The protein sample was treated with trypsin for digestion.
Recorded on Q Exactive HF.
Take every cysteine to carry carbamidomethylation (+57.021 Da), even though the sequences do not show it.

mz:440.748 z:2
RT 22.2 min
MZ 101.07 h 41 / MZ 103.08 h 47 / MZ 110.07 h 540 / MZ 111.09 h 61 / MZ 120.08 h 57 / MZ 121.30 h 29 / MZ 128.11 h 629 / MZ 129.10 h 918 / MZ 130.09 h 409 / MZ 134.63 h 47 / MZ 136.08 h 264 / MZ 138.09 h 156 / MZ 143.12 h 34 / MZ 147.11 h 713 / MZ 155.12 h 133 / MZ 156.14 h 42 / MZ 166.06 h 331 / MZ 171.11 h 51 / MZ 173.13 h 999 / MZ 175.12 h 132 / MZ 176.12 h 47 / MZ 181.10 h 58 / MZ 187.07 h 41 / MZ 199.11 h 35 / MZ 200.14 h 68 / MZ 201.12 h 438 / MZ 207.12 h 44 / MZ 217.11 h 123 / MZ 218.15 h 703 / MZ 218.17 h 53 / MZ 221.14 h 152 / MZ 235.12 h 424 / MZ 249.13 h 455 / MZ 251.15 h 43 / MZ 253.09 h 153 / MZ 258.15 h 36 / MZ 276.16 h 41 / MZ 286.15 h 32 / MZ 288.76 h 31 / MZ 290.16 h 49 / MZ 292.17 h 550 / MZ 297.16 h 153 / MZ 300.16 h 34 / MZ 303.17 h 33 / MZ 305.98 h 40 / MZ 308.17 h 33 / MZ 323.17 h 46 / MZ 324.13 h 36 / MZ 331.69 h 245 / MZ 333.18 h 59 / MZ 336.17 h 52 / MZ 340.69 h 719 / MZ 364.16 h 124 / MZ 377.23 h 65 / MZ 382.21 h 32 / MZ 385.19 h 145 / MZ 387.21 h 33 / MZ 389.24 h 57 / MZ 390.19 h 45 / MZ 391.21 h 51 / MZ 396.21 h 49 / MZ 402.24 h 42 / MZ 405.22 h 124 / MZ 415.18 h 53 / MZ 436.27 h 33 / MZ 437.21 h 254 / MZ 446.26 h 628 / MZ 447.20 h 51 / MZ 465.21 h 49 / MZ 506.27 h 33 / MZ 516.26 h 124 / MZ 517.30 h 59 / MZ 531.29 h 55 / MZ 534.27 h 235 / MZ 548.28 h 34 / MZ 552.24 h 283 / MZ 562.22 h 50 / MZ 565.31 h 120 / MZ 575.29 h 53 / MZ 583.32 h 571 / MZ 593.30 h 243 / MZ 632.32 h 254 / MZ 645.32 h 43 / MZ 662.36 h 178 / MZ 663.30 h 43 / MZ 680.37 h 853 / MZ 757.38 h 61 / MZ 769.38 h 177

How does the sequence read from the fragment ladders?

The uncharged mass of the precursor at m/z 440.748 (2+) is 879.481 Da.

y ions: C-terminus first, starting mass water plus a proton (19.018):
y1 147.11: +128.09 = K
y2 276.16: +129.05 = E
y3 389.24: +113.08 = L/I
y4 446.26: +57.02 = G
y5 583.32: +137.06 = H
y6 680.37: +97.05 = P
From the last y ion to the intact peptide (MH+): 200.12 = a gap that fits L/I + S, or T + V (order open)

Partial sequence: {200.12}PHGLEK. L = Leu or Ile.

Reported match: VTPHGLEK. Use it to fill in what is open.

The gap of 200.12 is VT, calculated 200.116.
Calculated mass 879.481 Da; observed 879.481 Da.

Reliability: 0.99
Assignments: 147.11 [y(1)]; 276.16 [y(2)]; 389.24 [y(3)]; 446.26 [y(4)]; 583.32 [y(5)]; 292.17 [y(5)++]; 680.37 [y(6)]; 340.69 [y(6)++]; 391.21 [y(7)++]; 201.12 [b(2)]; 303.17 [b(6)++]; 129.10 [y(1)-H2O]; 130.09 [y(1)-NH3]; 258.15 [y(2)-H2O]; 565.31 [y(5)-H2O]; 662.36 [y(6)-H2O]; 331.69 [y(6)-H2O++]; 382.21 [y(7)-H2O++]; 173.13 [a(2)]; 143.12 [int(GL-CO)]; 171.11 [int(GL)]; 181.10 [int(TP-H2O)]; 199.11 [int(TP)]; 207.12 [int(PH-CO)]; 235.12 [int(PH)]; 300.16 [int(GLE)]; 308.17 [int(HGL)]; 336.17 [int(TPH)]; 405.22 [int(PHGL)]; 437.21 [int(HGLE)]; 534.27 [int(PHGLE)]; 110.07 [Imm-H]